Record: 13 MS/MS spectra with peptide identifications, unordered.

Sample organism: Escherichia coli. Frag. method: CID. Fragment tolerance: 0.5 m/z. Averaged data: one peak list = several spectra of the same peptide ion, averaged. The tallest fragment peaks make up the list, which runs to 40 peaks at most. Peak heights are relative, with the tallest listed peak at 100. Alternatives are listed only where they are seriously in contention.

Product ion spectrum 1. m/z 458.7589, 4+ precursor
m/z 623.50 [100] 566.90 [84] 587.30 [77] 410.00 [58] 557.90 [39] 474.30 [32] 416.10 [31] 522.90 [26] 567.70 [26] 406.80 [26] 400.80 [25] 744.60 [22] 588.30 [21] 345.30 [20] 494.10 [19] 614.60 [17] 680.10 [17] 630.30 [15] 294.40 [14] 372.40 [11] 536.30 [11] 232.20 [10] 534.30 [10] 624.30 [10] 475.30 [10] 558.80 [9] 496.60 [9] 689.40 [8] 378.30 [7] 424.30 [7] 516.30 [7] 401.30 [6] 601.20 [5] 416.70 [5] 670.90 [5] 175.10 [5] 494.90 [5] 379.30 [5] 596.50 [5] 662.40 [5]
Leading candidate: HLDGNIRPQTILELGR [0.90]
Bond coverage: 7 of 15
Protein's organism: Escherichia coli
Fragment assignments:
| m/z | ion |
|---|---|
| 175.10 | y1 |
| 232.20 | y2 |
| 345.30 | y3 |
| 474.30 | y4 |
| 587.30 | y5 |
| 294.40 | y5²⁺ |
| 401.30 | y7²⁺ |
| 516.30 | b9²⁺ |
| 566.90 | b10²⁺ |
| 623.50 | b11²⁺ |
| 416.10 | b11³⁺ |
| 680.10 | b12²⁺ |
| 744.60 | b13²⁺ |
| 557.90 | b10-H2O²⁺ |
| 614.60 | b11-H2O²⁺ |
| 670.90 | b12-H2O²⁺ |
| 475.30 | y4 13C |
| 588.30 | y5 13C |

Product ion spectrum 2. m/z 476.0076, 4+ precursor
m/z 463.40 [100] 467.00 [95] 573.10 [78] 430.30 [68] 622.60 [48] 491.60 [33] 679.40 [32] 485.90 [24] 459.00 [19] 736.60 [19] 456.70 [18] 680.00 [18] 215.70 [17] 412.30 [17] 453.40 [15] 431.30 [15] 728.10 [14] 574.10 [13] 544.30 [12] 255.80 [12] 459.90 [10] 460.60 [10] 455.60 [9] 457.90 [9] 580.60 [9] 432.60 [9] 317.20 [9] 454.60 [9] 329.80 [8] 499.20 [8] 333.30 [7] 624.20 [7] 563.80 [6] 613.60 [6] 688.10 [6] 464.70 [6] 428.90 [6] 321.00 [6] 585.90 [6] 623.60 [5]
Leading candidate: KIVTEGDKSSVVNNPTGR [0.90]
Bond coverage: 6 of 17
Protein's organism: Escherichia coli
Fragment assignments:
| m/z | ion |
|---|---|
| 333.30 | y3 |
| 430.30 | y4 |
| 215.70 | y4²⁺ |
| 544.30 | y5 |
| 329.80 | y6²⁺ |
| 428.90 | y8²⁺ |
| 573.10 | b11²⁺ |
| 622.60 | b12²⁺ |
| 679.40 | b13²⁺ |
| 453.40 | b13³⁺ |
| 736.60 | b14²⁺ |
| 491.60 | b14³⁺ |
| 412.30 | y4-H2O |
| 463.40 | y9-H2O²⁺ |
| 563.80 | b11-H2O²⁺ |
| 431.30 | y4 13C |

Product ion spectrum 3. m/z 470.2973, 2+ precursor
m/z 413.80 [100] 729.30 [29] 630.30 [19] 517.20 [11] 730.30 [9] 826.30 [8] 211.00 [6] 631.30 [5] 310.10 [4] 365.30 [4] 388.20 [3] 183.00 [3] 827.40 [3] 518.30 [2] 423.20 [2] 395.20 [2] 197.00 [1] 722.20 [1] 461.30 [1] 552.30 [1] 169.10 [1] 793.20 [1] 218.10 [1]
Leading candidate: LPVLEAVAK [0.99]
Bond coverage: 6 of 8
Protein's organism: Escherichia coli
Fragment assignments:
| m/z | ion |
|---|---|
| 218.10 | y2 |
| 388.20 | y4 |
| 517.20 | y5 |
| 630.30 | y6 |
| 729.30 | y7 |
| 365.30 | y7²⁺ |
| 826.30 | y8 |
| 413.80 | y8²⁺ |
| 211.00 | b2 |
| 310.10 | b3 |
| 423.20 | b4 |
| 552.30 | b5 |
| 183.00 | a2 |
| 518.30 | y5 13C |
| 631.30 | y6 13C |
| 730.30 | y7 13C |
| 827.40 | y8 13C |

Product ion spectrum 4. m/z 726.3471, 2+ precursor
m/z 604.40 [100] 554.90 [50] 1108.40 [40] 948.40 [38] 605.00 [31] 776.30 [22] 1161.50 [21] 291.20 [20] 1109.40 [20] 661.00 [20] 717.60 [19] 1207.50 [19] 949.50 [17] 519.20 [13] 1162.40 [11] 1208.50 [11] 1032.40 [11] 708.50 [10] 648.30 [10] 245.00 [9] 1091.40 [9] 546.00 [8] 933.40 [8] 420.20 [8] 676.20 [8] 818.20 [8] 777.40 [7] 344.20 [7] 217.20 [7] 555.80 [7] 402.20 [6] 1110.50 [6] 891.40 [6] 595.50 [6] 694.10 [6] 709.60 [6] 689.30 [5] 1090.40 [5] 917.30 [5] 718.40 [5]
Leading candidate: MLVC(cam)GDKEVESGK [0.99]
Bond coverage: 10 of 12
Protein's organism: Escherichia coli
Fragment assignments:
| m/z | ion |
|---|---|
| 291.20 | y3 |
| 420.20 | y4 |
| 519.20 | y5 |
| 648.30 | y6 |
| 776.30 | y7 |
| 891.40 | y8 |
| 948.40 | y9 |
| 1108.40 | y10 |
| 554.90 | y10²⁺ |
| 1207.50 | y11 |
| 604.40 | y11²⁺ |
| 661.00 | y12²⁺ |
| 245.00 | b2 |
| 344.20 | b3 |
| 676.20 | b6 |
| 933.40 | b8 |
| 1032.40 | b9 |
| 1161.50 | b10 |
| 402.20 | y4-H2O |
| 1090.40 | y10-H2O |
| 1091.40 | y10-NH3 |
| 217.20 | a2 |
| 717.60 | precursor-H2O²⁺ |
| 777.40 | y7 13C |
| 949.50 | y9 13C |
| 1109.40 | y10 13C |
| 1162.40 | b10 13C |
| 1208.50 | y11 13C |

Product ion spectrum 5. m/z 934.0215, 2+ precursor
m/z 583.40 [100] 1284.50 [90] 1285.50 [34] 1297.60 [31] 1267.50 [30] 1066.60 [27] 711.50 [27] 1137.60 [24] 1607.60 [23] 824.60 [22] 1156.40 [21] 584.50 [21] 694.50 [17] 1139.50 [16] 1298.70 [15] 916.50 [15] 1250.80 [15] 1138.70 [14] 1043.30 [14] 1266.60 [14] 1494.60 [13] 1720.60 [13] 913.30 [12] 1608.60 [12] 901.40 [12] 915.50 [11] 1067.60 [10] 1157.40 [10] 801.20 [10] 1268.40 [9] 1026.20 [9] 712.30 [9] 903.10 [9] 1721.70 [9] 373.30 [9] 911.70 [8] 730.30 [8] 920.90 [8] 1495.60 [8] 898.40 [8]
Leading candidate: ILDDLC(cam)ANQLQPLLLK [0.99]
Bond coverage: 10 of 15
Protein's organism: Escherichia coli
Fragment assignments:
| m/z | ion |
|---|---|
| 373.30 | y3 |
| 583.40 | y5 |
| 711.50 | y6 |
| 824.60 | y7 |
| 1066.60 | y9 |
| 1137.60 | y10 |
| 1297.60 | y11 |
| 730.30 | b6 |
| 801.20 | b7 |
| 915.50 | b8 |
| 1043.30 | b9 |
| 1156.40 | b10 |
| 1284.50 | b11 |
| 1494.60 | b13 |
| 1607.60 | b14 |
| 1720.60 | b15 |
| 898.40 | b8-NH3 |
| 1026.20 | b9-NH3 |
| 1139.50 | b10-NH3 |
| 1266.60 | b11-H2O |
| 1267.50 | b11-NH3 |
| 584.50 | y5 13C |
| 1067.60 | y9 13C |
| 1138.70 | y10 13C |
| 1157.40 | b10 13C |
| 1268.40 | b11-NH3 13C |
| 1285.50 | b11 13C |
| 1298.70 | y11 13C |
| 1495.60 | b13 13C |
| 1608.60 | b14 13C |
| 1721.70 | b15 13C |

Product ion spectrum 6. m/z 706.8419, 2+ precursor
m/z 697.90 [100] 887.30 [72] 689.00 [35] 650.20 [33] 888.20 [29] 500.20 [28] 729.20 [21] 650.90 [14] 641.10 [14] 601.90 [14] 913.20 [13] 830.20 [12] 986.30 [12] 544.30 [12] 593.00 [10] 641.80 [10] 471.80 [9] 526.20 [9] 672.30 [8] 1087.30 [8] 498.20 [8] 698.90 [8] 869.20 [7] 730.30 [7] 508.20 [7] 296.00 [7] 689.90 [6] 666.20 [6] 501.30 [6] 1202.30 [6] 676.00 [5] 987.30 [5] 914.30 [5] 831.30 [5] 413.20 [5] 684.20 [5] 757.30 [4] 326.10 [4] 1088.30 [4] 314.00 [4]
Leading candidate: LPDTVGTGGDSHTR [0.99]
Bond coverage: 10 of 13
Protein's organism: Escherichia coli
Fragment assignments:
| m/z | ion |
|---|---|
| 413.20 | y3 |
| 500.20 | y4 |
| 672.30 | y6 |
| 729.20 | y7 |
| 830.20 | y8 |
| 887.30 | y9 |
| 986.30 | y10 |
| 1087.30 | y11 |
| 544.30 | y11²⁺ |
| 1202.30 | y12 |
| 601.90 | y12²⁺ |
| 650.20 | y13²⁺ |
| 326.10 | b3 |
| 526.20 | b5 |
| 684.20 | b7 |
| 913.20 | b10 |
| 869.20 | y9-H2O |
| 508.20 | b5-H2O |
| 666.20 | b7-H2O |
| 498.20 | a5 |
| 697.90 | precursor-H2O²⁺ |
| 501.30 | y4 13C |
| 730.30 | y7 13C |
| 831.30 | y8 13C |
| 888.20 | y9 13C |
| 914.30 | b10 13C |
| 987.30 | y10 13C |
| 1088.30 | y11 13C |

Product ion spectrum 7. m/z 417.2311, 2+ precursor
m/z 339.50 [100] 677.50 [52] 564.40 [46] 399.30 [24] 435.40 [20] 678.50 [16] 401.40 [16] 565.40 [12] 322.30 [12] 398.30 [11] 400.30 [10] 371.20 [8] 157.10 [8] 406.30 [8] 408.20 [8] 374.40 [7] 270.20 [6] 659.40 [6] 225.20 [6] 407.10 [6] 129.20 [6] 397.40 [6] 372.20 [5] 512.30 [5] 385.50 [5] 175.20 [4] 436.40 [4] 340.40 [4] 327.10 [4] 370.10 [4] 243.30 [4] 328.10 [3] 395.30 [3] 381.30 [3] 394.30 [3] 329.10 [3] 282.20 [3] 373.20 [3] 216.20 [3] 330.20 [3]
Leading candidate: GVIELM(ox)R [0.99]
Bond coverage: 5 of 6
Protein's organism: Escherichia coli
Fragment assignments:
| m/z | ion |
|---|---|
| 175.20 | y1 |
| 322.30 | y2 |
| 435.40 | y3 |
| 564.40 | y4 |
| 677.50 | y5 |
| 339.50 | y5²⁺ |
| 157.10 | b2 |
| 270.20 | b3 |
| 399.30 | b4 |
| 512.30 | b5 |
| 381.30 | b4-H2O |
| 129.20 | a2 |
| 371.20 | a4 |
| 436.40 | y3 13C |
| 565.40 | y4 13C |
| 678.50 | y5 13C |

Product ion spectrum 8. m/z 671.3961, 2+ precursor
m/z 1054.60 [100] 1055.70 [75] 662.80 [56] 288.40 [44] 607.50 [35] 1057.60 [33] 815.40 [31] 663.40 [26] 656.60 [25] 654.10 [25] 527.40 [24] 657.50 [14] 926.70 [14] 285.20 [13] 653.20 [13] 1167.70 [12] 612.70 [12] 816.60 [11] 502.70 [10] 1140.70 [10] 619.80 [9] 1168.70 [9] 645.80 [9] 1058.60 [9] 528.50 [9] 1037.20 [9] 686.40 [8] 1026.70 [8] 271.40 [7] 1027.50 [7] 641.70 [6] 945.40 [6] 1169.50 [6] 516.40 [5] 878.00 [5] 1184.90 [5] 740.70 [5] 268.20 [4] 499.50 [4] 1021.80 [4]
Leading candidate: KRLEEGLVELR [0.99]
Bond coverage: 7 of 10
Protein's organism: Escherichia coli
Fragment assignments:
| m/z | ion |
|---|---|
| 288.40 | y2 |
| 516.40 | y4 |
| 686.40 | y6 |
| 815.40 | y7 |
| 1057.60 | y9 |
| 607.50 | y10²⁺ |
| 285.20 | b2 |
| 527.40 | b4 |
| 1054.60 | b9 |
| 1167.70 | b10 |
| 268.20 | b2-NH3 |
| 1026.70 | a9 |
| 662.80 | precursor-H2O²⁺ |
| 528.50 | b4 13C |
| 816.60 | y7 13C |
| 1055.70 | b9 13C |
| 1058.60 | y9 13C |
| 1168.70 | b10 13C |

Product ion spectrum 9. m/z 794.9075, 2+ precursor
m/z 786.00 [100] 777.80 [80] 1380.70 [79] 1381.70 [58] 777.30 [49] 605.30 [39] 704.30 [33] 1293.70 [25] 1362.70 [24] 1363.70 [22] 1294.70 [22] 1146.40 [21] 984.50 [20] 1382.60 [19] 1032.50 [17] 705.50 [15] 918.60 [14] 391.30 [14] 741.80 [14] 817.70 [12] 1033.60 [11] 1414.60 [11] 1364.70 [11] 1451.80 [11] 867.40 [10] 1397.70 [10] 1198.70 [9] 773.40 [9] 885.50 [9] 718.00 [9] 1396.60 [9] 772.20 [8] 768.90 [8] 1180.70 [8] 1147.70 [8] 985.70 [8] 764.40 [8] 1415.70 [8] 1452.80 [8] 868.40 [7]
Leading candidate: HASFNNTIVTITDR [0.99]
Bond coverage: 11 of 13
Protein's organism: Escherichia coli
Fragment assignments:
| m/z | ion |
|---|---|
| 391.30 | y3 |
| 605.30 | y5 |
| 704.30 | y6 |
| 817.70 | y7 |
| 918.60 | y8 |
| 1032.50 | y9 |
| 1146.40 | y10 |
| 1293.70 | y11 |
| 1380.70 | y12 |
| 1451.80 | y13 |
| 772.20 | b7 |
| 885.50 | b8 |
| 984.50 | b9 |
| 1198.70 | b11 |
| 1414.60 | b13 |
| 1362.70 | y12-H2O |
| 867.40 | b8-H2O |
| 1180.70 | b11-H2O |
| 1396.60 | b13-H2O |
| 1397.70 | b13-NH3 |
| 786.00 | precursor-H2O²⁺ |
| 1033.60 | y9 13C |
| 1294.70 | y11 13C |
| 1363.70 | y12-H2O 13C |
| 1381.70 | y12 13C |
| 1415.70 | b13 13C |
| 1452.80 | y13 13C |

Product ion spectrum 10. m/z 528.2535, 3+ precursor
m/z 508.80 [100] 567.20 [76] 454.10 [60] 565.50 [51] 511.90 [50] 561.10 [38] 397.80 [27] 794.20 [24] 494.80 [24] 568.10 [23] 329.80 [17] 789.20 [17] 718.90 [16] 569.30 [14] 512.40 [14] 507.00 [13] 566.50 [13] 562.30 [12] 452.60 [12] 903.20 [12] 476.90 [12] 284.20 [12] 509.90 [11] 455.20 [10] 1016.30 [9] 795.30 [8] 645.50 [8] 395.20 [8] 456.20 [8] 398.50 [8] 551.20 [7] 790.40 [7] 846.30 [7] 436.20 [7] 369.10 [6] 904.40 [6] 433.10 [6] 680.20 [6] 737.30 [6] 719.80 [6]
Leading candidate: KDAM(ox)VPMGGLLC(cam)M(ox)K [0.99]
Bond coverage: 8 of 13
Protein's organism: Escherichia coli
Fragment assignments:
| m/z | ion |
|---|---|
| 454.10 | y3 |
| 567.20 | y4 |
| 284.20 | y4²⁺ |
| 680.20 | y5 |
| 737.30 | y6 |
| 369.10 | y6²⁺ |
| 794.20 | y7 |
| 397.80 | y7²⁺ |
| 511.90 | y9²⁺ |
| 329.80 | b6²⁺ |
| 789.20 | b7 |
| 395.20 | b7²⁺ |
| 846.30 | b8 |
| 903.20 | b9 |
| 452.60 | b9²⁺ |
| 1016.30 | b10 |
| 508.80 | b10²⁺ |
| 565.50 | b11²⁺ |
| 645.50 | b12²⁺ |
| 561.10 | b5 or y10²⁺ |
| 718.90 | b13²⁺ or y13-H2O²⁺ |
| 455.20 | y3 13C |
| 568.10 | y4 13C |
| 795.30 | y7 13C |

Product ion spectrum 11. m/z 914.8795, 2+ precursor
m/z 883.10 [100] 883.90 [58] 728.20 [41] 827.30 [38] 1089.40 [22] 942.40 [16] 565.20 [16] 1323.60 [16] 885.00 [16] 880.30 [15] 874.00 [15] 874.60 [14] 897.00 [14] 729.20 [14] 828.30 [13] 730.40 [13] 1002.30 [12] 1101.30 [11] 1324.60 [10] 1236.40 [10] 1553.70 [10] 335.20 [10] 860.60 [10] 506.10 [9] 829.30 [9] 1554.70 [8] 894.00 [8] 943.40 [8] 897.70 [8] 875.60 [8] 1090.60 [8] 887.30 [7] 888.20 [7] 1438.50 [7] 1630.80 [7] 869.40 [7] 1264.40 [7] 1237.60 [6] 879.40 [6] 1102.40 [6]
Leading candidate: M(ox)KDDSFFDVYTEC(cam)R [0.99]
Bond coverage: 10 of 13
Protein's organism: Escherichia coli
Fragment assignments:
| m/z | ion |
|---|---|
| 335.20 | y2 |
| 565.20 | y4 |
| 728.20 | y5 |
| 827.30 | y6 |
| 942.40 | y7 |
| 1089.40 | y8 |
| 1236.40 | y9 |
| 1323.60 | y10 |
| 1438.50 | y11 |
| 1553.70 | y12 |
| 506.10 | b4 |
| 887.30 | b7 |
| 1002.30 | b8 |
| 1101.30 | b9 |
| 1264.40 | b10 |
| 869.40 | b7-H2O |
| 729.20 | y5 13C |
| 828.30 | y6 13C |
| 943.40 | y7 13C |
| 1090.60 | y8 13C |
| 1102.40 | b9 13C |
| 1237.60 | y9 13C |
| 1324.60 | y10 13C |
| 1554.70 | y12 13C |

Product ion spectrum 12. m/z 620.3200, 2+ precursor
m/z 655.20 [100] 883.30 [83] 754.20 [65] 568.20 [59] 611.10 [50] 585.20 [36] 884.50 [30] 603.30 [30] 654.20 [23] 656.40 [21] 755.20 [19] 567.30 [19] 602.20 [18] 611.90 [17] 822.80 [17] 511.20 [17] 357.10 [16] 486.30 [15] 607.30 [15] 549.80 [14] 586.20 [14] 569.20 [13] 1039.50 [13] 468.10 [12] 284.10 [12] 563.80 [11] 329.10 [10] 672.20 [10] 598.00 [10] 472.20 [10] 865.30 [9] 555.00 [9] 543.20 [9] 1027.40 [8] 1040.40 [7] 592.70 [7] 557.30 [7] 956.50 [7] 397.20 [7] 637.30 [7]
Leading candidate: LSGVEVSGNLAGH [0.99]
Bond coverage: 10 of 12
Protein's organism: Escherichia coli
Fragment assignments:
| m/z | ion |
|---|---|
| 284.10 | y3 |
| 397.20 | y4 |
| 511.20 | y5 |
| 568.20 | y6 |
| 655.20 | y7 |
| 754.20 | y8 |
| 883.30 | y9 |
| 1039.50 | y11 |
| 563.80 | y12²⁺ |
| 357.10 | b4 |
| 486.30 | b5 |
| 585.20 | b6 |
| 672.20 | b7 |
| 956.50 | b10 |
| 1027.40 | b11 |
| 637.30 | y7-H2O |
| 865.30 | y9-H2O |
| 468.10 | b5-H2O |
| 567.30 | b6-H2O |
| 654.20 | b7-H2O |
| 329.10 | a4 |
| 557.30 | a6 |
| 611.10 | precursor-H2O²⁺ |
| 569.20 | y6 13C |
| 586.20 | b6 13C |
| 755.20 | y8 13C |
| 1040.40 | y11 13C |

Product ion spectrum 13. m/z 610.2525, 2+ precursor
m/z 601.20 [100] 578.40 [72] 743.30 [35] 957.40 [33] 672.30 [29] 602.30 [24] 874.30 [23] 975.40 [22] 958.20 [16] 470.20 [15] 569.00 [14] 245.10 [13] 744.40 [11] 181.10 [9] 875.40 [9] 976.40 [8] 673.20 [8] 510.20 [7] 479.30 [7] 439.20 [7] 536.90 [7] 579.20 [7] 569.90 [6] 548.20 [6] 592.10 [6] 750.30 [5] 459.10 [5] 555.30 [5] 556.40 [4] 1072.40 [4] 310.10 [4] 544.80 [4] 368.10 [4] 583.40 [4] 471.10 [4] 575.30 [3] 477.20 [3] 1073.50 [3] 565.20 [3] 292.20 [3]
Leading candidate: M(ox)PTMAAMC(cam)YK [0.99]
Bond coverage: 7 of 9
Protein's organism: Escherichia coli
Fragment assignments:
| m/z | ion |
|---|---|
| 310.10 | y2 |
| 470.20 | y3 |
| 672.30 | y5 |
| 743.30 | y6 |
| 874.30 | y7 |
| 975.40 | y8 |
| 1072.40 | y9 |
| 536.90 | y9²⁺ |
| 245.10 | b2 |
| 477.20 | b4 |
| 548.20 | b5 |
| 750.30 | b7 |
| 292.20 | y2-H2O |
| 957.40 | y8-H2O |
| 479.30 | y8-H2O²⁺ |
| 459.10 | b4-H2O |
| 471.10 | y3 13C |
| 673.20 | y5 13C |
| 744.40 | y6 13C |
| 875.40 | y7 13C |
| 976.40 | y8 13C |